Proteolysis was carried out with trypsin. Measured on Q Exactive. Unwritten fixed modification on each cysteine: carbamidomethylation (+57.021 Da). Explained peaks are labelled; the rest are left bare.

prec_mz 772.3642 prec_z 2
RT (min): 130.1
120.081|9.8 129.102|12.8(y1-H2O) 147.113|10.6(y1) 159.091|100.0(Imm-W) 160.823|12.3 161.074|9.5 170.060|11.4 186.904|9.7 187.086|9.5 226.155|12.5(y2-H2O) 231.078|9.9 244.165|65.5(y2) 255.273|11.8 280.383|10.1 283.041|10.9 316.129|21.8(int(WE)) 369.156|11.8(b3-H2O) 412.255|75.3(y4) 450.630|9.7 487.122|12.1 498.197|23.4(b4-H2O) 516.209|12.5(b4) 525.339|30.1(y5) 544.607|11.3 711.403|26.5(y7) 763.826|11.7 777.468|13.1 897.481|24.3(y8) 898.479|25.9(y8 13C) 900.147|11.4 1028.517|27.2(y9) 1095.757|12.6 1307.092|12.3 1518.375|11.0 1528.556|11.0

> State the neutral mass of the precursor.
Mass (neutral) 1542.714 Da, computed as (m/z − 1.00728) × 2.

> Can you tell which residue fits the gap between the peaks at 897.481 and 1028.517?
Spacing 131.036 -> methionine (M), residue mass 131.040.

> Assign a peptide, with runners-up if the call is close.
EAWEMWADIPAPK
Match confidence: firm, 98%
Runners-up: none in contention

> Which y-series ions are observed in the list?
y1, y2, y4, y5, y7, y8 and y9.

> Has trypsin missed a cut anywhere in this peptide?
None.

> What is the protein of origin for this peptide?
aldehyde dehydrogenase (NAD(+)) (ALDH7A1, A0A671URL5), residues 88 to 100.